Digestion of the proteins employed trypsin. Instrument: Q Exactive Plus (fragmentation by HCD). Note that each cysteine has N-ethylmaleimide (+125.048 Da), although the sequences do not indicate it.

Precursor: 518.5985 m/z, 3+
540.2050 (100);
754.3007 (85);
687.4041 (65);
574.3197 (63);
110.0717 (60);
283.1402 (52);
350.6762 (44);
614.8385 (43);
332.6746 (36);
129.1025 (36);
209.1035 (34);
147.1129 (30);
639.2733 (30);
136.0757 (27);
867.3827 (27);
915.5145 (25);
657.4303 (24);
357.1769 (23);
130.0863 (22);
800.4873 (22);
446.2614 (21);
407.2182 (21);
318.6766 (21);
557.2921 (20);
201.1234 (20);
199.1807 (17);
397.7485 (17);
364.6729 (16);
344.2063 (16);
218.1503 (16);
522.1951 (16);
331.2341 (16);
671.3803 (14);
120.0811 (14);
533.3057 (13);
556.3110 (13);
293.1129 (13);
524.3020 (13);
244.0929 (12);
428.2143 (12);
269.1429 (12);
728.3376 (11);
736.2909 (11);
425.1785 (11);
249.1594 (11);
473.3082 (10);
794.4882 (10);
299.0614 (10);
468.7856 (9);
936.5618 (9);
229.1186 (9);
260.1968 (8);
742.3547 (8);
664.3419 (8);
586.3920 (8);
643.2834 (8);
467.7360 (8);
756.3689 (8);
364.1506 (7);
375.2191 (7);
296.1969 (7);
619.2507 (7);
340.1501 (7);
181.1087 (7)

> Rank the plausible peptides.
HATDDVDLIQDLAK
Certainty: confident

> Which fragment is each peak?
{"110.0717": "H immonium", "129.1025": "y1-H2O", "130.0863": "y1-NH3", "147.1129": "y1", "181.1087": "a2", "201.1234": "y2-NH3", "209.1035": "b2", "218.1503": "y2", "229.1186": "internal-DL", "244.0929": "internal-QD", "331.2341": "y3", "344.2063": "y6++", "357.1769": "internal-IQD", "425.1785": "b4", "428.2143": "internal-QDLA", "446.2614": "y4", "522.1951": "b5-H2O", "540.2050": "b5", "556.3110": "y5-H2O", "557.2921": "y5-NH3", "574.3197": "y5", "639.2733": "b6", "664.3419": "y12-H2O++", "687.4041": "y6", "736.2909": "b7-H2O", "754.3007": "b7", "800.4873": "y7", "867.3827": "b8", "915.5145": "y8"}
Likely co-fragmented peptide: HKSEM(ox)VIYEAAHAIVNLK [z=4] - y2 260.1968, y4 473.3082, y5 586.3920, y6 657.4303, b6 728.3376, y7 794.4882, y9 936.5618